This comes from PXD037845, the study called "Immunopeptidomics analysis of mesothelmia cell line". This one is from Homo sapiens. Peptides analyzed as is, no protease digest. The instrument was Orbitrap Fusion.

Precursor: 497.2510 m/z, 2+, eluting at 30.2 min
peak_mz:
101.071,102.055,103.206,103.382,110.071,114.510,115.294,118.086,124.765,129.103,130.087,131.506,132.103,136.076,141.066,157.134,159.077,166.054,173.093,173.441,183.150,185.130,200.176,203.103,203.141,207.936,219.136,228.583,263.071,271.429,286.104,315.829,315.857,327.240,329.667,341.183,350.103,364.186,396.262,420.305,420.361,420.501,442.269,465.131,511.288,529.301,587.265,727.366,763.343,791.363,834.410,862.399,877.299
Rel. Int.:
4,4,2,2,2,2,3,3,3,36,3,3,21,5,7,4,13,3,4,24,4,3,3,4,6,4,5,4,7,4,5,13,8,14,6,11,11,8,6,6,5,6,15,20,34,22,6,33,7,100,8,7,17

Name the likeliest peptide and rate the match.
1. KVVDSM(+15.99)DAL 99%

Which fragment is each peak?
132.103 (y1) | 185.130 (y2-18) | 200.176 (a2) | 203.141 (y2) | 263.071 (int. M(+15.99)D) | 327.240 (b3) | 329.667 (b6-18^2) | 350.103 (int. DSM(+15.99)) | 442.269 (b4) | 465.131 (int. DSM(+15.99)D) | 511.288 (b5-18) | 529.301 (b5) | 727.366 (b7-64) | 791.363 (b7) | 834.410 (a8) | 862.399 (b8)